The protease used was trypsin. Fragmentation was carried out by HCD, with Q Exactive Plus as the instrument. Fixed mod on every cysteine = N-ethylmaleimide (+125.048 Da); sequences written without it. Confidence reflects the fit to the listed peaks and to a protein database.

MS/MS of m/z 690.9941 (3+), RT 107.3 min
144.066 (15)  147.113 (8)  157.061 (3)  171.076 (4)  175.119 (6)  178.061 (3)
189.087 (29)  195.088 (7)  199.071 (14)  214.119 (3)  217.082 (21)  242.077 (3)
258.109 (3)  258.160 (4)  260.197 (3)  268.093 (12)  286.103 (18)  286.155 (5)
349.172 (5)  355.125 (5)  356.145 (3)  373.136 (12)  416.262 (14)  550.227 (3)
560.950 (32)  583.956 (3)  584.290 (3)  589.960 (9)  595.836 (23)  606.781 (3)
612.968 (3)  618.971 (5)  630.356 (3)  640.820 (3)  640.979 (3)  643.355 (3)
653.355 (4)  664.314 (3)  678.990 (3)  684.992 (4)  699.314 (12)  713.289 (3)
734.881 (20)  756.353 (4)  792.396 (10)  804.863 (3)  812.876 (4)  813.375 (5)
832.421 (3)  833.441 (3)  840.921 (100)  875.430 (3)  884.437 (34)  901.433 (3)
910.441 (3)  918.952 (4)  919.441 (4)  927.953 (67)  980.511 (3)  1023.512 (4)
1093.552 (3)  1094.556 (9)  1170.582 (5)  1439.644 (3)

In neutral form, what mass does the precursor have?
Mass (neutral) 2069.960 Da, computed as (m/z − 1.00728) × 3.

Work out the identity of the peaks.
175.119 y1 | 416.262 y3 | 630.356 y5 | 595.836 y9^2 | 653.355 y10^2 | 734.881 y11^2 | 792.396 y12^2 | 840.921 y13^2 | 884.437 y14^2 | 589.960 y14^3 | 927.953 y15^2 | 618.971 y15^3 | 217.082 b2 | 286.155 y2-NH3 | 875.430 y14-H2O^2 | 918.952 y15-H2O^2 | 919.441 y15-NH3^2 | 199.071 b2-H2O | 286.103 b3-H2O | 373.136 b4-H2O | 189.087 a2 | 684.992 precursor-H2O^3

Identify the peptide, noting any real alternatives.
1. DTSSPDYDERFKVDIQR, 0.99